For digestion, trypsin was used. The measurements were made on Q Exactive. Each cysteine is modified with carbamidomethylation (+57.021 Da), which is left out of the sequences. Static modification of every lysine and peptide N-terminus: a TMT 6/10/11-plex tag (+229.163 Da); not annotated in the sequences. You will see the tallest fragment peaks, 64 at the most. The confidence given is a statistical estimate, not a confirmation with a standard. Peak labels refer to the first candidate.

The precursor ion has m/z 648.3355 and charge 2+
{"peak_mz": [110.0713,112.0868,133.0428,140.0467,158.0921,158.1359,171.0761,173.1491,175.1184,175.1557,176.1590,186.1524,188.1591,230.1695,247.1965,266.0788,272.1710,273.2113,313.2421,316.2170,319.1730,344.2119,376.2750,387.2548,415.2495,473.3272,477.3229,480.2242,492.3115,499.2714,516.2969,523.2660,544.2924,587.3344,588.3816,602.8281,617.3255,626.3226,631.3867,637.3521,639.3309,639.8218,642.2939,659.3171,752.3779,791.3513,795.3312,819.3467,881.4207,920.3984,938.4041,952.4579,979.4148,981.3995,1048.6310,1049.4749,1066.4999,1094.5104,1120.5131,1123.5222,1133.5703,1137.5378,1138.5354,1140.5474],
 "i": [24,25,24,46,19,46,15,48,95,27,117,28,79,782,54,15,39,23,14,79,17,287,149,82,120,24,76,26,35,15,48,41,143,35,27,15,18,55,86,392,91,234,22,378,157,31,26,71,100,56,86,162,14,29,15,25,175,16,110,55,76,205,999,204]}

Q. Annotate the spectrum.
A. y1 +K = 376.2750 | y2 +T = 477.3229 | y3 +C = 637.3521 | y4 +D = 752.3779 | y5 +E = 881.4207 | y6 +A = 952.4579 | b1 +N = 344.2119 | b2 +A = 415.2495 | b3 +E = 544.2924 | b4 +D = 659.3171 | b5 +C = 819.3467 | b6 +T = 920.3984 | b4-NH3 = 642.2939 | a1 = 316.2170 | a2 = 387.2548 | a3 = 516.2969 | a5 = 791.3513 | parent-H2O²⁺ = 639.3309 | parent-NH3²⁺ = 639.8218 | imm(C(cam)) = 133.0428 | whole tag = 230.1695

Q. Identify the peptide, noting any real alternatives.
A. NAEDCTK (99%)

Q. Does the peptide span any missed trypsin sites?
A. No missed cleavages.

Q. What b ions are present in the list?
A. b1, b2, b3, b4, b5 and b6.